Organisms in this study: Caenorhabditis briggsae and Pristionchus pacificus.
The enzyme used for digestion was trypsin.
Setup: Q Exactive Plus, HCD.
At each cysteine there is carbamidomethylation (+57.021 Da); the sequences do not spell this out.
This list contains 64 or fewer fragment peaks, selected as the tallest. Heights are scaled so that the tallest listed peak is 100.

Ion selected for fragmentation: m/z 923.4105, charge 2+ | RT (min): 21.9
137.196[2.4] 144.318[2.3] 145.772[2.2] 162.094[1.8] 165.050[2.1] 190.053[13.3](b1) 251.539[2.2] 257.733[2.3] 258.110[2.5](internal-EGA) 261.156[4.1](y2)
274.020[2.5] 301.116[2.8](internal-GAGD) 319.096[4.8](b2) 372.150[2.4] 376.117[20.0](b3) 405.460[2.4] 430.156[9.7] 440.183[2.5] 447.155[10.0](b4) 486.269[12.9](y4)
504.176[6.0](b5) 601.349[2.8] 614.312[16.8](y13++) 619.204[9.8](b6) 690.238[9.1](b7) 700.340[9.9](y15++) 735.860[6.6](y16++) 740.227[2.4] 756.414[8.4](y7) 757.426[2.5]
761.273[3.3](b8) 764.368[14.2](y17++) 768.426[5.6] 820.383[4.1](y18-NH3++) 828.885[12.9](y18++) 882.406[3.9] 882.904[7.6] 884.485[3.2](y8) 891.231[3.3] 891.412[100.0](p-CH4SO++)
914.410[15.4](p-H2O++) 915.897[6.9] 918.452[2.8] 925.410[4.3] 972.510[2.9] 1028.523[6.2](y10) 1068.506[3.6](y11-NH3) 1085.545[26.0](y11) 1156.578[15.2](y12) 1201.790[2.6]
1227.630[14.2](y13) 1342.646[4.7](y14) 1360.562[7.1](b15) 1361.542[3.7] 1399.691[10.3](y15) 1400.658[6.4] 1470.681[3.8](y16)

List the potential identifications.
[+42.0106]-M[+15.9949]EGAGDAAGGSQGGRPQNK (0.99)

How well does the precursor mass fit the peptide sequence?
A theoretical m/z of 923.4108 puts the error at -0.4 ppm.

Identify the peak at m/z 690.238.
The identity of the m/z 690.238 peak is b7: the first 7 residues (MEGAGDA), charge 1+.

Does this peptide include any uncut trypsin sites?
The peptide contains none.

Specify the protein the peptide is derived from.
V-SNARE coiled-coil homology domain-containing protein (WBGene00304499, A0A8R1ZBU8, Pristionchus pacificus), residues 1 to 19.